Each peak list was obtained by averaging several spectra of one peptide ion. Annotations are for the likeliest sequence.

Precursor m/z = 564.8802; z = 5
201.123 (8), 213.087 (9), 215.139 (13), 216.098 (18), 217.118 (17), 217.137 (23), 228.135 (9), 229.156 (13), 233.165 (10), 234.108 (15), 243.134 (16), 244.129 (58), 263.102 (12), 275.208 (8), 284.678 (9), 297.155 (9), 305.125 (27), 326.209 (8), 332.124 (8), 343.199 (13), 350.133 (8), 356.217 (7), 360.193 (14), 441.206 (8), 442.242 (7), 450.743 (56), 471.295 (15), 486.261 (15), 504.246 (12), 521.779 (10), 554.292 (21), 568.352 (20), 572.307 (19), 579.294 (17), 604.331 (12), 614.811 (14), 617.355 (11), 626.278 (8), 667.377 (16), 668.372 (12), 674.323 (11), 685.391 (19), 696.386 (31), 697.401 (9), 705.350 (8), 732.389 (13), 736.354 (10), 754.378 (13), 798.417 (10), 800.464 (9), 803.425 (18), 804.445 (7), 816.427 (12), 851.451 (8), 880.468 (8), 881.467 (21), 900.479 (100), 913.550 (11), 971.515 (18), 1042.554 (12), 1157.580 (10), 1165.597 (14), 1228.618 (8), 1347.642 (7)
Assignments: y2 +KK 275.208, y5 +AEE 604.331, y6 +Q 732.389, y7 +A 803.425, y8 +P 900.479, y8^2+ 450.743, y9 +A 971.515, y9^2+ 486.261, y10 +A 1042.554, y10^2+ 521.779, y11 +D 1157.580, y11^2+ 579.294, y12 +A 1228.618, y12^2+ 614.811, y15^2+ +DGA 736.354, b6 572.307, b7 +I 685.391, b8 +M 816.427, b2-NH3 213.087, b5-H2O 441.206, b6-H2O 554.292, b7-H2O 667.377, b8-H2O 798.417, FD internal 263.102, PAQ internal 297.155, FDS-H2O internal 332.124, TGAL internal 343.199, FDS internal 350.133, LIMI internal 471.295, PAQAEE internal 626.278, b7-H2O isotope 668.372
Rank 1: TQTGALIMIFDSADGAADAAPAQAEEKK
Reliability: 0.90
Mods: none
Formula: C120H194N32O44S
Intensity explained: 52%
From protein: Dihydrolipoyllysine-residue acetyltransferase component of pyruvate dehydrogenase complex (aceF, P06959)
Location: 65-92
Residues whose order the peaks leave open: T1-L6, I9-A13, D14-A16, A24-E26

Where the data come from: This one is from Escherichia coli. Acquired with HCD fragmentation.